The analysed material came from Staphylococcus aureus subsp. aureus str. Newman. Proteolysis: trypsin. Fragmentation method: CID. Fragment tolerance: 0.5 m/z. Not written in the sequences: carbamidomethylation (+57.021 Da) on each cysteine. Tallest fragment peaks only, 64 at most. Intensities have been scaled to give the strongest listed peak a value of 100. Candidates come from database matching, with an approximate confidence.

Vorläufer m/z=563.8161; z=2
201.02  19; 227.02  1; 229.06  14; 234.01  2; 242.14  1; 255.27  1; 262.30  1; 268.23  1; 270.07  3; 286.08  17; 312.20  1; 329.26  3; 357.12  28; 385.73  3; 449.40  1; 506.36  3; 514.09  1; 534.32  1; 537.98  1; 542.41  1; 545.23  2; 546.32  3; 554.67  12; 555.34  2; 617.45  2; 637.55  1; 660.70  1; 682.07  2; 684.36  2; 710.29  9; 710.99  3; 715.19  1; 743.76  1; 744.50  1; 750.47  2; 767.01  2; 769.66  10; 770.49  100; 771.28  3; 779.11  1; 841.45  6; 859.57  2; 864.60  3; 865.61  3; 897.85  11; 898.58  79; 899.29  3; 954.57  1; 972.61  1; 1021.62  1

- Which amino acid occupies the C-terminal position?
  It is lysine (K).

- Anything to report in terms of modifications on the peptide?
  Yes, namely a heavy SILAC label on K10.

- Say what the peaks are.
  [(201.02, "a2"), (229.06, "b2"), (286.08, "b3"), (329.26, "a4"), (357.12, "b4"), (385.73, "y6^2"), (506.36, "y9^2"), (554.67, "prec-18^2"), (770.49, "y6"), (898.58, "y8")]

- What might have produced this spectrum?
  DIGAPYEILK(+8.01)
P(correct): 0.99
Also possible: none found

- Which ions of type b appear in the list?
  b2, b3 and b4.